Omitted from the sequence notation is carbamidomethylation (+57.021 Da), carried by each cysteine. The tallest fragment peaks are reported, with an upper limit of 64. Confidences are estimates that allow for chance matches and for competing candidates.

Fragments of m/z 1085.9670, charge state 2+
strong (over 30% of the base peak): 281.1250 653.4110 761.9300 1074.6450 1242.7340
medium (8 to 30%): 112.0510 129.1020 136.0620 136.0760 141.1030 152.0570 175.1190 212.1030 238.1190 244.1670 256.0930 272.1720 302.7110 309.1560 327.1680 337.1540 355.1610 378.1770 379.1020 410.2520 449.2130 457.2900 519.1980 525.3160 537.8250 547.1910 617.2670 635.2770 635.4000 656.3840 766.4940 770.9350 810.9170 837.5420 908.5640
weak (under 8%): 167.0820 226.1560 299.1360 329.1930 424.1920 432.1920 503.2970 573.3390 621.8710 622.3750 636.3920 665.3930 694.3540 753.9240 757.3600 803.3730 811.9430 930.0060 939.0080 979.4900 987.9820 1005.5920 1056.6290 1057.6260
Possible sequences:
- EGS(+79.97)VPNS(+79.97)PAPS(+79.97)AALPVGRPK - 0.95
Mods: phosphorylation on S3, phosphorylation on S7 and phosphorylation on S11 | Molecular formula: C84H142N25O36P3 | Calculated monoisotopic mass: 2169.9262 Da | Precursor mass error: -3.1 ppm | Measured neutral mass: 2169.919 Da | Stretches of unproven order: E1-S11, P15-V16, G17-R18, P19-K20
Assigned peaks:
244.1670,y2
457.2900,y4
653.4110,y6
766.4940,y7
837.5420,y8
908.5640,y9
129.1020,y1-H2O
226.1560,y2-H2O
636.3920,y6-NH3
1074.6450,y11-H3PO4
537.8250,y11-H3PO4++
573.3390,y12-H3PO4++
1242.7340,y13-H3PO4
621.8710,y13-H3PO4++
810.9170,y16-H3PO4++
256.0930,b3-H3PO4
355.1610,b4-H3PO4
379.1020,internal-PNS(+79.97)
410.2520,internal-PVGR
547.1910,internal-PNS(+79.97)PA
617.2670,internal-PS(+79.97)AALP
622.3750,y13-H3PO4++ isotope

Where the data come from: Biological source: Neurospora crassa. Sample conditions: strain: FGSC 2489; genotype: wild type; medium: Vogel's salts, pre-grown on 2% sucrose; treatment: D-xylose; dose: 2 mM; time: 2 minute; extract: IMAC phosphopeptide enrichment. Proteins were digested with trypsin. What were the spectra measured on? Q Exactive.